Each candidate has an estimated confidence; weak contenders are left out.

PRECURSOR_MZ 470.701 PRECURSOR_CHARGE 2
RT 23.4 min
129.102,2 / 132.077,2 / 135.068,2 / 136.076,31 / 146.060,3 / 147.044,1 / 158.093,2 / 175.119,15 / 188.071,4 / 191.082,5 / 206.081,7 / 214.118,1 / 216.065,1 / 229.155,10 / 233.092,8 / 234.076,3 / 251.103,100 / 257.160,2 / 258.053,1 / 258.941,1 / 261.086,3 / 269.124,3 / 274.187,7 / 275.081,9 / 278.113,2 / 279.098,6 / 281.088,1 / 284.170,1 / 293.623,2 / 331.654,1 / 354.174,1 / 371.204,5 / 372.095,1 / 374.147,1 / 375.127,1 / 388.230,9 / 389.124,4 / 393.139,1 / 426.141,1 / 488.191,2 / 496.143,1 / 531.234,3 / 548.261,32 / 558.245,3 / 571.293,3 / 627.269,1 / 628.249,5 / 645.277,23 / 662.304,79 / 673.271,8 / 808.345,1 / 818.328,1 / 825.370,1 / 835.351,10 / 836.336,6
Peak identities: 251.103 [a2] | 662.304 [y5] | 548.261 [y4] | 136.076 [Y immonium] | 645.277 [y5-NH3] | 175.119 [y1] | 388.230 [y3] | 275.081 [int NC[+57.0215]] | 274.187 [y2] | 279.098 [b2] | 371.204 [y3-NH3] | 389.124 [int NC[+57.0215]N] | 531.234 [y4-NH3] | 261.086 [b2-H2O] | 488.191 [int NC[+57.0215]NV] | 158.093 [y1-NH3] | 278.113 [int YN] | 257.160 [y2-NH3] | 393.139 [b3] | 808.345 [y6-NH3] | 374.147 [int C[+57.0215]NV] | 825.370 [y6] | 375.127 [b3-H2O] | 214.118 [int NV] | 331.654 [y5²⁺]
Candidates, best first:
#1 DYNC[+57.0215]NVR (99%)
Mods: carbamidomethylation on C4
Monoisotopic mass: 939.3869 Da
Matched intensity: 77%
Bonds covered: 6 of 6
Source protein: Regenerating islet-derived protein 3-alpha (REG3A, Q06141)
Organism: Homo sapiens
Neutral mass: 939.387 Da

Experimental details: The biological material was derived from Homo sapiens. The sample: clinical group: histologically normal; time: adult; material: pancreas; extract: SDS-PAGE gel protein fractionation; method: gel fractionation, LTQ Orbitrap Elite; fraction: 22. The proteins underwent trypsin digestion. Fragmentation technique: HCD.